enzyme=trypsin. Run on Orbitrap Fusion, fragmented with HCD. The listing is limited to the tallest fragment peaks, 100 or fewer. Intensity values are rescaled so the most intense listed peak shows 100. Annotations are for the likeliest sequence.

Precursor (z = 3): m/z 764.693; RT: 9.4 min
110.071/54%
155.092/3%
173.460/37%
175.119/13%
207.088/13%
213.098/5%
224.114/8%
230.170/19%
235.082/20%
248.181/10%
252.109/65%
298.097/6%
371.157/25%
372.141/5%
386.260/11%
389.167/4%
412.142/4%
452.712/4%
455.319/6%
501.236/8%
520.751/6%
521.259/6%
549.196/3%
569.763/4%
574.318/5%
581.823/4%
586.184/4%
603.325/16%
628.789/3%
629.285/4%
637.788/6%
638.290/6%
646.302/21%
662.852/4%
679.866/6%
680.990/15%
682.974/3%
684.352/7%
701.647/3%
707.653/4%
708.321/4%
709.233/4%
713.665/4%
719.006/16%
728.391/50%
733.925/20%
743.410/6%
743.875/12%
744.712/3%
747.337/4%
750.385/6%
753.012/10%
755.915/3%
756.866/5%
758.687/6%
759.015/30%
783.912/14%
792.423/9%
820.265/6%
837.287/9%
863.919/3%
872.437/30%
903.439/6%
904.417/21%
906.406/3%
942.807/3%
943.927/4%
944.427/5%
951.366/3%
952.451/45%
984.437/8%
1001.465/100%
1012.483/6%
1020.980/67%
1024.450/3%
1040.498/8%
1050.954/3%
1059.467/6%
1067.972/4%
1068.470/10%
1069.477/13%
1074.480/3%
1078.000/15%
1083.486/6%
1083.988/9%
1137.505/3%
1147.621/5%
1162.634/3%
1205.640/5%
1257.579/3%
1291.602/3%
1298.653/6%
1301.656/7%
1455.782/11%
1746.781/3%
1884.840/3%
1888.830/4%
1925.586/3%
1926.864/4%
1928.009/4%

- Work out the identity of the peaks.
  y1 +R (175.119); y7 (904.417); y7++ (452.712); y8 +P (1001.465); y8++ (501.236); y9++ +K[TMT6plex] (679.866); y10 +P (1455.782); y10++ (728.391); y11++ +Q (792.423); y12++ +C[Carbamidomethyl] (872.437); y13++ +C[Carbamidomethyl] (952.451); y14++ +H (1020.980); y14+++ (680.990); y15++ +N (1078.000); y15+++ (719.006); b2 +HN (252.109); b3 +H (389.167); b4 +C[Carbamidomethyl] (549.196); b5 +C[Carbamidomethyl] (709.233); b6 +Q (837.287); b8 +PK[TMT6plex] (1291.602); b8++ (646.302); b15++ (1059.467); y8-NH3 (984.437); y11-NH3++ (783.912); y12-NH3++ (863.919); b2-NH3 (235.082); b3-H2O (371.157); b3-NH3 (372.141); b6-NH3 (820.265); b8-NH3++ (637.788); b15-NH3++ (1050.954); a2 (224.114); precursor-H2O+++ (758.687); precursor-NH3+++ (759.015); internal HC[Carbamidomethyl] (298.097); internal NHC[Carbamidomethyl] (412.142); internal PK[TMT6plex] (455.319); internal HC[Carbamidomethyl]C[Carbamidomethyl]Q (586.184); internal C[Carbamidomethyl]QPK[TMT6plex] (743.410); Imm-H (110.071); intact tag (230.170); b8-NH3++ isotope (638.290)

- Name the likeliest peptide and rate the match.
  HNHC[Carbamidomethyl]C[Carbamidomethyl]QPK[TMT6plex]PPC[Carbamidomethyl]C[Carbamidomethyl]IQAR [very high]